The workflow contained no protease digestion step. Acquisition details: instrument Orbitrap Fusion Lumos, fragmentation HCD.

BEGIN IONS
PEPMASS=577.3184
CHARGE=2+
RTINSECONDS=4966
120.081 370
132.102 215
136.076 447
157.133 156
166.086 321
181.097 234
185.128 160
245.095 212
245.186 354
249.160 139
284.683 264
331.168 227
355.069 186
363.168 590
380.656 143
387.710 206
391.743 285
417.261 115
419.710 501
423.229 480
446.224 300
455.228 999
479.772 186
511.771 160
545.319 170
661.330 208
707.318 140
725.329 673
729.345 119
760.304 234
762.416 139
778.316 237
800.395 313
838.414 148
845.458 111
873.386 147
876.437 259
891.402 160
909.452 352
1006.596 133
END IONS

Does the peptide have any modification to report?
Yes, as follows: oxidation on M1.

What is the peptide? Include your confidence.
M[Oxidation]PTELHIALL (confident, 99%)

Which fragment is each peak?
132.10 is y(1); 157.13 is internal IA-CO; 181.10 is b(2)-CH4SO; 185.13 is internal IA; 245.10 is b(2); 245.19 is y(2); 363.17 is b(6)²⁺; 419.71 is b(7)²⁺; 446.22 is b(8)-H2O²⁺; 455.23 is b(8)²⁺; 511.77 is b(9)²⁺; 545.32 is p-CH4SO²⁺; 661.33 is b(6)-CH4SO; 707.32 is b(6)-H2O; 725.33 is b(6); 838.41 is b(7); 909.45 is b(8); 1006.60 is y(9)

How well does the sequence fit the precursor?
The error is +0.8 ppm relative to the theoretical m/z of 577.3179.